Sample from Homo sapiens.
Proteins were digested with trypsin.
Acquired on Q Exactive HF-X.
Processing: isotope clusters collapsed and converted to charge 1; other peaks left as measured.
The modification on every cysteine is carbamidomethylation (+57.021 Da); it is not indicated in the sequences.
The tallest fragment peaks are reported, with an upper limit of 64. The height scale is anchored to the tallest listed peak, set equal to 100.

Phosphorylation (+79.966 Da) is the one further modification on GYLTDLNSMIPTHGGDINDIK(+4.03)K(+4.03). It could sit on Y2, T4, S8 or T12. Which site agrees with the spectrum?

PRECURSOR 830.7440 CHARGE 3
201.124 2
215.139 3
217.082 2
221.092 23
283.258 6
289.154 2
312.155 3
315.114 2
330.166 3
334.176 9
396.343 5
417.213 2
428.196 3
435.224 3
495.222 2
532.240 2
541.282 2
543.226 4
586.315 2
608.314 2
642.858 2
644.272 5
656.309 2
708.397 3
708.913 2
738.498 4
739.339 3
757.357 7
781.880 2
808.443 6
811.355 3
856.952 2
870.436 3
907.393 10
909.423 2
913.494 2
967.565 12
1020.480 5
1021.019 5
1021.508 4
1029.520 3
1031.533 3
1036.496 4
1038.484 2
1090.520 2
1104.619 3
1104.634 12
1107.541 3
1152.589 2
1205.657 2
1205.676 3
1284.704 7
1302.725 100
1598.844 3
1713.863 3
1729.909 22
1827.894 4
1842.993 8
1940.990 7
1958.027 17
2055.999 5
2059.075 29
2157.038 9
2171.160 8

Site: S8. Peptide: GYLTDLNS(+79.97)MIPTHGGDINDIK(+4.03)K(+4.03). S8 accounts for y16 at 1827.894, y17 at 1940.990 and y18 at 2055.999, which T4 cannot do. The modification must be on S8, not on T12, to fit y11 at 1205.676 and y12 at 1302.725. Ion(s) b2 at 221.092, b3 at 334.176 and y19 at 2157.038: match for S8, no match for Y2.

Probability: 99%
Peak labels: 283.258 is y2 | 396.343 is y3 | 738.498 is y6 | 967.565 is y9 | 1104.619 is y10 | 1205.676 is y11 | 1302.725 is y12 | 1713.863 is y15 | 1827.894 is y16 | 1940.990 is y17 | 2055.999 is y18 | 2157.038 is y19 | 221.092 is b2 | 334.176 is b3 | 435.224 is b4 | 1284.704 is y12-18 | 642.858 is y12-18(2+) | 808.443 is y15-98(2+) | 1729.909 is y16-98 | 1842.993 is y17-98 | 1958.027 is y18-98 | 2059.075 is y19-98 | 417.213 is b4-18 | 532.240 is b5-18 | 1090.520 is b10-98 | 215.139 is internal LT | 217.082 is internal TD | 312.155 is internal LTD-18 | 330.166 is internal LTD